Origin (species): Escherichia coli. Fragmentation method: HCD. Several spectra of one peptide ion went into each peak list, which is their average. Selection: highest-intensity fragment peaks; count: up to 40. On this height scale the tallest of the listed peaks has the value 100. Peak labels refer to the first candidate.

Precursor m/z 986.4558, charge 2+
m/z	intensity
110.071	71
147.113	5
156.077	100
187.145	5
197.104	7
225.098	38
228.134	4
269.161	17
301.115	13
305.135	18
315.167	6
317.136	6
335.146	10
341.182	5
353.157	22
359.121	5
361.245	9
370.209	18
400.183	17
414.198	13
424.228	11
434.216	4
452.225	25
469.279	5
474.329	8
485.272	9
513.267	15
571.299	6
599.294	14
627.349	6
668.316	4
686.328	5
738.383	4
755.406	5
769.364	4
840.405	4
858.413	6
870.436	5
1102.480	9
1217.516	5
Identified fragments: 156.077 y_1 +H, 269.161 y_2 +I, 370.209 y_3 +T, 469.279 y_4 +V, 627.349 y_6 +SA, 755.406 y_7 +Q, 870.436 y_8 +N(+0.98), 225.098 b_2 +HS, 353.157 b_3 +Q, 452.225 b_4 +V, 599.294 b_5 +F, 686.328 b_6 +S, 858.413 b_8 +TA, 1102.480 b_10 +ED, 1217.516 b_11 +N(+0.98), 738.383 y_7-NH3, 335.146 b_3-H2O, 434.216 b_4-H2O, 668.316 b_6-H2O, 769.364 b_7-H2O, 840.405 b_8-H2O, 197.104 a_2, 424.228 a_4, 571.299 a_5, 228.134 internal QV, 315.167 internal SQV, 359.121 internal DN(+0.98)Q, 110.071 imm(H)
Candidates, best first: {"HSQVFSTAEDN(+0.98)QSAVTIH": "firm"}
PTMs: deamidation on N11; Chemical formula: C83H126N24O32; Calculated mass: 1970.8970 Da; Share of listed intensity explained: 78%; From protein: Chaperone protein DnaK (dnaK, P0A6Y8); Residues: 422-439; Organism: Escherichia coli; Order taken from the database: H1-S2, T7-A8, E9-D10, S13-A14